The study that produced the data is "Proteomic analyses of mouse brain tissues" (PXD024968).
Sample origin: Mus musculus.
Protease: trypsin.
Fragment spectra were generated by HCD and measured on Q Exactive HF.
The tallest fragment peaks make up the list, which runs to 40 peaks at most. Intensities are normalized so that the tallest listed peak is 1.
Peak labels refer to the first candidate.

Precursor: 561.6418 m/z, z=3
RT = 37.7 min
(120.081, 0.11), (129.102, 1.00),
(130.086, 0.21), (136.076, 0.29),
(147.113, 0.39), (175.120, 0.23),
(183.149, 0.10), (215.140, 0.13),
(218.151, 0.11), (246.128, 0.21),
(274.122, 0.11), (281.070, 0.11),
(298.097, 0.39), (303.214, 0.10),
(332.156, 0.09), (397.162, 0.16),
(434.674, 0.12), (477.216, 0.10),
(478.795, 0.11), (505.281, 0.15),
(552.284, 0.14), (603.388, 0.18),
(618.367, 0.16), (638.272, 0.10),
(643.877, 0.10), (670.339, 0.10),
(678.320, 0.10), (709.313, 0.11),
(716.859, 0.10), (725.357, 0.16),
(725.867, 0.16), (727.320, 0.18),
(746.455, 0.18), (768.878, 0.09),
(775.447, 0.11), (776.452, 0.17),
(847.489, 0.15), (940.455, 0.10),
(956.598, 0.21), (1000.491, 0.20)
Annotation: y1-H2O at 129.102, y1-NH3 at 130.086, y1 at 147.113, y2 at 218.151, b2 at 298.097, b3 at 397.162, y8^2+ at 478.795, y4 at 505.281, y5 at 618.367, b6-H2O at 638.272, y12^2+ at 643.877, b7-H2O at 709.313, b7 at 727.320, y6 at 746.455, y8 at 956.598
Candidate sequences:
#1 C[Carbamidomethyl]HVTGTAPIKITWAK (prob. 99%)
Calculated mass: 1681.8974 Da | Cleavages seen: 8 of 14 | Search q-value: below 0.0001 | Source protein: Titin (Ttn, A2ASS6) | Location: 8121-8135 | Protein's organism: Mus musculus | Neutral mass: 1681.904 Da | Stretches of unproven order: C1-H2, T4-A7, P8-I9, T12-W13